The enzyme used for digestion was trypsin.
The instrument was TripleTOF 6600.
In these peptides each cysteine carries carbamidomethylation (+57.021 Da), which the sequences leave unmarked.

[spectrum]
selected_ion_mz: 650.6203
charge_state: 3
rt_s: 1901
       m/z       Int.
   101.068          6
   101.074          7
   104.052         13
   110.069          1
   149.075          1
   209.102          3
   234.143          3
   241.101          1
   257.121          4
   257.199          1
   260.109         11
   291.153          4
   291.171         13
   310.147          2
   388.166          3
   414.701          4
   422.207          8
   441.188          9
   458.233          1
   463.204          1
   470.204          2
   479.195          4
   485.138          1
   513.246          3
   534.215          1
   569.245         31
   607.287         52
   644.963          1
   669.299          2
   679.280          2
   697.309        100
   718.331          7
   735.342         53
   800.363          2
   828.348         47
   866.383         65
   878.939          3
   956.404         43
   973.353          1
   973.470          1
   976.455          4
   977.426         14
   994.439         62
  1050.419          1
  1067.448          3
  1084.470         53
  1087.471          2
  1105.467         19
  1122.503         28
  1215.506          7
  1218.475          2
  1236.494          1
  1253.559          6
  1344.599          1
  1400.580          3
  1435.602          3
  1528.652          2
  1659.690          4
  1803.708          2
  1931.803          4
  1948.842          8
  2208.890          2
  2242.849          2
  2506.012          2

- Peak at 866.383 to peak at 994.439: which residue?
  They sit 128.056 apart, and that matches glutamine (Q) (residue mass 128.059).

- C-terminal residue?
  That is lysine (K).

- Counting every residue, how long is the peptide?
  Number of residues: 17.

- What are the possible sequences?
  HATMQQMQQMQGQMGSK - 99%

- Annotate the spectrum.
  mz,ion
104.052,M immonium
110.069,H immonium
209.102,b_2
234.143,y_2
291.171,y_3
310.147,b_3
388.166,MQQ internal
422.207,y_4
441.188,b_4
534.215,b_9-NH3^2
569.245,b_5
607.287,y_6
697.309,b_6
718.331,y_7-NH3
735.342,y_7
828.348,b_7
866.383,y_8
956.404,b_8
977.426,y_9-NH3
994.439,y_9
1067.448,b_9-NH3
1084.470,b_9
1105.467,y_10-NH3
1122.503,y_10
1215.506,b_10
1236.494,y_11-NH3
1253.559,y_11
1400.580,b_12
1528.652,b_13
1659.690,b_14
1803.708,b_16

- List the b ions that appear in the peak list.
  b2, b3, b4, b5, b6, b7, b8, b9, b10, b12, b13, b14 and b16.